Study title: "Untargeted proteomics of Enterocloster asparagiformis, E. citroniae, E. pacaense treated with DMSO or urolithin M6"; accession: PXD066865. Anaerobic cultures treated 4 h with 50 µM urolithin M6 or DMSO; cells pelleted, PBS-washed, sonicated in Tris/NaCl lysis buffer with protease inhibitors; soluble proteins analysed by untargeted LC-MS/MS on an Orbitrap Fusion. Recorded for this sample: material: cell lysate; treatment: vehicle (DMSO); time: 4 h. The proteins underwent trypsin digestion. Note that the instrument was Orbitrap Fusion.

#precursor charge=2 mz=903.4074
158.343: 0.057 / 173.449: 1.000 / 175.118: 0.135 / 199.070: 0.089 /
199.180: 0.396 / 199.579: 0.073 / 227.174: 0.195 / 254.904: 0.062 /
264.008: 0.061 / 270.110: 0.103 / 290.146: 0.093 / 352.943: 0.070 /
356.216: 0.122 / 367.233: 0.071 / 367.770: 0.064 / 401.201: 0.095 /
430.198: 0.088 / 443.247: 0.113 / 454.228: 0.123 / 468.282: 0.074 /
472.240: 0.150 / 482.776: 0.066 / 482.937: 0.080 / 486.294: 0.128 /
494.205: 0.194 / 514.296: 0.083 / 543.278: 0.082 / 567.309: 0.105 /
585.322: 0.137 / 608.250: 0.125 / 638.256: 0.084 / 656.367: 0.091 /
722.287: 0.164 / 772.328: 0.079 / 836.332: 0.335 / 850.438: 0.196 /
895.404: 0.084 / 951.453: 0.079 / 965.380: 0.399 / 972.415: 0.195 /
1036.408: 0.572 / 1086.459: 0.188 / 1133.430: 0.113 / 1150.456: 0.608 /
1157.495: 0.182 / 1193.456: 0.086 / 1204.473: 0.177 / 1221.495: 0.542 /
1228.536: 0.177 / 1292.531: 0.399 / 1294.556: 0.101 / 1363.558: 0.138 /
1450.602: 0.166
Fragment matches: y1 +R = 175.118, y2 +D = 290.146, y4 +GM[+15.9949] = 494.205, y5 +N = 608.250, y6 +N = 722.287, y7 +N = 836.332, y8 +E = 965.380, y9 +A = 1036.408, y10 +N = 1150.456, y11 +A = 1221.495, y12 +A = 1292.531, y13 +A = 1363.558, y14 +S = 1450.602, b2 +LL = 227.174, b3 +E = 356.216, b4 +S = 443.247, b5 +A = 514.296, b6 +A = 585.322, b7 +A = 656.367, y9-CH4SO = 972.415, y10-CH4SO = 1086.459, y10-NH3 = 1133.430, y11-CH4SO = 1157.495, y11-NH3 = 1204.473, y12-CH4SO = 1228.536, y12-NH3++ = 638.256, b6-H2O = 567.309, a2 = 199.180, a5 = 486.294, internal LESA = 401.201
Proposed peptides:
1) LLESAAANAENNNGM[+15.9949]DR [almost certain, 99%]
Modified residues: oxidation on M15; Calculated mass: 1804.8010 Da; Mass error: -0.4 ppm; Matched intensity: 69%; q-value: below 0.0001; Measured neutral mass: 1804.800 Da; Residues the ladder does not order: G14-M15